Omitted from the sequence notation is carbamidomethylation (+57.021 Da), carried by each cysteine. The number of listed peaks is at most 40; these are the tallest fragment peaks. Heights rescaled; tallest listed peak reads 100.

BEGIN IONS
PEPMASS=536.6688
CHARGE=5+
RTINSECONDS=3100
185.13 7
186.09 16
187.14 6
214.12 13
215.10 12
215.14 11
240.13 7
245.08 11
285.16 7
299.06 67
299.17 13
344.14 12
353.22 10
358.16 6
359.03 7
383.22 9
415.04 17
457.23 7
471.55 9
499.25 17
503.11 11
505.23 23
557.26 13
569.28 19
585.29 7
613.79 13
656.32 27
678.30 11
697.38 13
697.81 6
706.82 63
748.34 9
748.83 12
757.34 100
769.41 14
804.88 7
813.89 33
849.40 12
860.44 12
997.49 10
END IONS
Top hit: VDELQALVNALTGENDHYKGEHAR (firm, 99%)
Chemical formula: C114H179N35O40 | Precursor error: +1.0 ppm | Bond coverage: 17 of 23
Peak identities: [(757.34, "y13^2"), (706.82, "y12^2"), (813.89, "y14^2"), (656.32, "b6"), (505.23, "y13^3"), (569.28, "y5"), (499.25, "y8^2"), (186.09, "NA internal"), (769.41, "b7"), (697.38, "y6"), (299.17, "NAL internal"), (214.12, "VN internal"), (613.79, "y10^2"), (344.14, "b3"), (860.44, "y7"), (849.40, "y15^2"), (215.10, "b2"), (748.83, "y13-17^2"), (215.14, "LT internal"), (245.08, "DE internal"), (678.30, "y11^2"), (997.49, "y8"), (748.34, "y13-18^2"), (471.55, "y12^3"), (383.22, "y3"), (185.13, "AL internal"), (585.29, "b5"), (804.88, "y14-18^2"), (457.23, "b4"), (285.16, "VNA internal"), (358.16, "DEL internal"), (697.81, "y12-18^2"), (187.14, "LT-28 internal")]

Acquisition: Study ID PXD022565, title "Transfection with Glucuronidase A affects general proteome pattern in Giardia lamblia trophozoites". The sample originates from Giardia duodenalis assemblage B. The sample: strain: WBC6; material: trophozoites; genotype: wild type (untransfected); medium: modified TYI-S-33. The peptides result from digestion with trypsin. The mass spectrometer used was Q Exactive HF, with HCD as the fragmentation method.